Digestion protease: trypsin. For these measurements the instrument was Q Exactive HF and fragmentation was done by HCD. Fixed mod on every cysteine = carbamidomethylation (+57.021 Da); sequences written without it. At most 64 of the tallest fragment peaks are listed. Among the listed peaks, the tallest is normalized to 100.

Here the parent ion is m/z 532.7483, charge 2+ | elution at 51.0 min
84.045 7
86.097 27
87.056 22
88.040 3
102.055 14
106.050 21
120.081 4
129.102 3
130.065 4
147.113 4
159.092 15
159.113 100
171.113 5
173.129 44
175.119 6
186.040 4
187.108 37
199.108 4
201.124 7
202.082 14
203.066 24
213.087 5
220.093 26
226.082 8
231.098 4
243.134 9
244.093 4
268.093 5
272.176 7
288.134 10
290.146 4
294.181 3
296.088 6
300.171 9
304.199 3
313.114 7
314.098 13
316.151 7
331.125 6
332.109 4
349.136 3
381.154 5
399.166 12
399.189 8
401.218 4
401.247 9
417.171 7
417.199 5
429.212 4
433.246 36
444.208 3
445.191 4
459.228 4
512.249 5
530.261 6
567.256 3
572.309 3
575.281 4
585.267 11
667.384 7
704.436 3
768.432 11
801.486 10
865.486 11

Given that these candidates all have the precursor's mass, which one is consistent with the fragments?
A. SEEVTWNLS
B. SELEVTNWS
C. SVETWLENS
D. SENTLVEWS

C, sequence SVETWLENS. b and y ions matched to peaks: 2 for A, 1 for B, 6 for C and 2 for D.

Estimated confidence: 99%
Peak annotations: 159.113 (a_2), 187.108 (b_2), 86.097 (imm L/I), 220.093 (y_2), 203.066 (y_2-NH3), 87.056 (imm N), 106.050 (y_1), 159.092 (imm W), 102.055 (imm E), 202.082 (y_2-H2O), 585.267 (b_5-H2O), 288.134 (internal-TW), 243.134 (internal-LE), 300.171 (internal-WL), 226.082 (internal-EN-H2O), 399.189 (b_4-H2O), 84.045 (imm E-H2O), 272.176 (internal-WL-CO), 316.151 (b_3), 530.261 (internal-ETWL), 331.125 (y_3-H2O), 213.087 (internal-ET-H2O), 417.199 (b_4), 445.191 (y_4-NH3), 332.109 (y_3-NH3), 429.212 (internal-WLE), 244.093 (internal-EN), 401.218 (internal-TWL), 231.098 (internal-ET), 88.040 (y_1-H2O), 349.136 (y_3), 444.208 (y_4-H2O)